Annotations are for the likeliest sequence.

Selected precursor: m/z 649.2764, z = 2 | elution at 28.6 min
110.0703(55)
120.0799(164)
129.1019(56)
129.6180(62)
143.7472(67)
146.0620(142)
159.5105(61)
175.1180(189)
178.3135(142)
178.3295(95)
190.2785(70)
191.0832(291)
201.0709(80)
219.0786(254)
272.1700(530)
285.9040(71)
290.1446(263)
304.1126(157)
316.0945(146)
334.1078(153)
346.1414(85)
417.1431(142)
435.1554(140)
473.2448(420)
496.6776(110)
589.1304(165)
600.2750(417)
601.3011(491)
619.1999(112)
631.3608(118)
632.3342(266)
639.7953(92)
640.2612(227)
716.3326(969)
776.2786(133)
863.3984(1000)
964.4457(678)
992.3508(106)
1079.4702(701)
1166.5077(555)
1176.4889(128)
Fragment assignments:
- 863.3984: y7+
- 716.3326: y6+
- 1079.4702: y9+
- 964.4457: y8+
- 1166.5077: y10+
- 272.1700: y2+
- 601.3011: y5+
- 473.2448: y4+
- 191.0832: a2+
- 219.0786: b2+
- 640.2612: prec-H2O++
- 175.1180: y1+
- 120.0799: F immonium
- 304.1126: int(SDT)
- 334.1078: b3+
- 316.0945: b3-H2O+
- 417.1431: b4-H2O+
- 435.1554: b4+
- 201.0709: b2-H2O+
Top hit: MSDTFDQSNPR - 0.99
Formula: C52H80N16O21S
Error: -1.7 ppm
Matched intensity: 72%
Bond coverage: 9 of 10

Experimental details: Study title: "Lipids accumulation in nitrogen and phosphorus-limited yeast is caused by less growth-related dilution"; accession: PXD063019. The study covers Yarrowia lipolytica and Rhodotorula toruloides. Experimental condition: strain: IFO0880; material: cells; method: label-free data-dependent acquisition, Orbitrap Fusion Lumos. The peptides come from proteins digested with trypsin. Fragmentation technique: HCD.